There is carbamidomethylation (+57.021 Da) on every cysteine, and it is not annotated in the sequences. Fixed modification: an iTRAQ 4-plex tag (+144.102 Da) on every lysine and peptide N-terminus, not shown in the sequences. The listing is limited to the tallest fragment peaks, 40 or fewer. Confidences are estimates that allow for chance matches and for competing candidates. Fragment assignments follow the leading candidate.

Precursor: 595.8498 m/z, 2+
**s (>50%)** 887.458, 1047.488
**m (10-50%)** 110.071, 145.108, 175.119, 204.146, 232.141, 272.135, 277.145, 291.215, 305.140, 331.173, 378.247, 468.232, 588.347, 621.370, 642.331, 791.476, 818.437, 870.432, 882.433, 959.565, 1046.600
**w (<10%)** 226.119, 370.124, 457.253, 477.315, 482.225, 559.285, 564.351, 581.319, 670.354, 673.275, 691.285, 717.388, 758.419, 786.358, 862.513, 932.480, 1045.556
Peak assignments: tag ion = 145.108 | a1 = 204.146 | internal PAG = 226.119 | b1 = 232.141 | y1 = 291.215 | y2 = 378.247 | b4 = 457.253 | y3 = 477.315 | y4 = 564.351 | y5 = 621.370 | y7 = 791.476 | y8 = 862.513 | y9 = 959.565
Best match: SPAGLGSVSK
Estimated probability: 0.99
Modified residues: only the fixed ones
Protein: Golgi-associated RAB2B interactor protein 3 (Garin3, Q5STT6)
Location: 582-591
Stretches of unproven order: none

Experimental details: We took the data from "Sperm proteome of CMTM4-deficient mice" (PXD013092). Organism(s): Mus musculus. Sample conditions: material: sperm; itraq mix: Cmtm4 knockout and wild type. Peptides were generated by digestion with trypsin. The mass spectrometer used for acquisition was Q Exactive.